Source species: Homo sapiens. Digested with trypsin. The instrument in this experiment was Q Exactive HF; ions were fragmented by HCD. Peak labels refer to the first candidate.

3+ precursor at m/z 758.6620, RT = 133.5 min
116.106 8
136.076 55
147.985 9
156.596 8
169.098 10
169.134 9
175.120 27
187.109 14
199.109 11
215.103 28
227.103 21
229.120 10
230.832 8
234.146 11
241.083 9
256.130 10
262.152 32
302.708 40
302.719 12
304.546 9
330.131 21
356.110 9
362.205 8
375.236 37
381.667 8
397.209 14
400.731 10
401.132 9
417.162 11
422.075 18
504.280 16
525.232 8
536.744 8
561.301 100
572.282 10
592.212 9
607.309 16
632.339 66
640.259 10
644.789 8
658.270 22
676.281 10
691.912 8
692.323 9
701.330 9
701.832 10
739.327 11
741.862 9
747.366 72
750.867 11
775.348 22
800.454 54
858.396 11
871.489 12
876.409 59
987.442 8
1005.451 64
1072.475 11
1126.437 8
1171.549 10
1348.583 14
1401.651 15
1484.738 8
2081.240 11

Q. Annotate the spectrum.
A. 175.120 = y1; 262.152 = y2; 375.236 = y3; 504.280 = y4; 561.301 = y5; 632.339 = y6; 747.366 = y7; 876.409 = y8; 1005.451 = y9; 215.103 = b2; 330.131 = b3; 417.162 = b4; 676.281 = b7; 775.348 = b8; 858.396 = y8-H2O; 987.442 = y9-H2O; 644.789 = y12-H3PO4^2; 1401.651 = y13-H3PO4; 701.330 = y13-H3PO4^2; 750.867 = y14-H3PO4^2; 658.270 = b7-H2O; 1072.475 = b11-H3PO4; 1171.549 = b12-H3PO4; 187.109 = a2; 229.120 = int VE; 701.832 = y13-H3PO4^2 13C

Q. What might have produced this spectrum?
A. VDDSTGTVIS(+79.97)DVEEDAGELSR, very strong, 99%

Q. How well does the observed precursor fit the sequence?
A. By calculation the m/z is 758.6601, which means an error of +2.5 ppm.

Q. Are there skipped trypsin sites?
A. Zero missed sites.

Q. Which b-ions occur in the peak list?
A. b2, b3, b4, b7 and b8.